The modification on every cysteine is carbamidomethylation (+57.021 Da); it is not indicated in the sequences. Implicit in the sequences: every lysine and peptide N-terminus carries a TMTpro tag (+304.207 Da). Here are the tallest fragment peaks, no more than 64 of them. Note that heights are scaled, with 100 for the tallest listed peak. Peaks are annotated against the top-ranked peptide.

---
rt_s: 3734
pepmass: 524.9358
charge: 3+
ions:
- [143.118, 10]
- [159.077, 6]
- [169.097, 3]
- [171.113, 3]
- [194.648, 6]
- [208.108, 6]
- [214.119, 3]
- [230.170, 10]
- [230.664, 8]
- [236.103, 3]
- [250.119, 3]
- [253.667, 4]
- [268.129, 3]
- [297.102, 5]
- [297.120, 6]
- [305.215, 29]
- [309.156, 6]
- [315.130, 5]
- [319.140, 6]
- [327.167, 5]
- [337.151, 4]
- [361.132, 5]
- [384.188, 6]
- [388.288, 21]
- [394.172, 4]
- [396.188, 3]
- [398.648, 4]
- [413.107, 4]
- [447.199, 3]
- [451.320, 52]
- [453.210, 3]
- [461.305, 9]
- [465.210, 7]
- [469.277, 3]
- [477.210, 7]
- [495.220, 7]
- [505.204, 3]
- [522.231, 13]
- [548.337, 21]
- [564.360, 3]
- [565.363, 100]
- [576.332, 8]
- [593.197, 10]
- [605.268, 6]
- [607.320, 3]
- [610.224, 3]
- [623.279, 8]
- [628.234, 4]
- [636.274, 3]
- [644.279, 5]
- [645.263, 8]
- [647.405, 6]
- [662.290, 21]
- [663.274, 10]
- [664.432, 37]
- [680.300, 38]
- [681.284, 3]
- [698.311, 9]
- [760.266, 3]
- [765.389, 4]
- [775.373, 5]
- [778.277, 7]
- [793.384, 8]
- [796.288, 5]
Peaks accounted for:
- y1 +K, 451.32
- y2 +N, 565.36
- y3 +V, 664.43
- b3 +T[Phospho]T[Phospho]E, 796.29
- y2-NH3, 548.34
- y3-NH3, 647.41
- b3-H3PO4, 698.31
- b3-H2O, 778.28
- whole tag, 305.22
ID: T[Phospho]T[Phospho]ELVNK, 99%
Modifications: phosphorylation on T1 and phosphorylation on T2
Monoisotopic mass: 1571.7858 Da
Precursor mass error: -0.2 ppm
Explained intensity: 42%
From protein: DNA repair protein RAD50 (RAD50, Q92878)

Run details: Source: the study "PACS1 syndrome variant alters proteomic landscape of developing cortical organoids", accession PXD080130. Sample organism: Homo sapiens. Experimental condition: material: cortical organoids. Digestion of the proteins employed trypsin. The mass spectrometer used was Orbitrap Fusion Lumos, with HCD as the fragmentation method.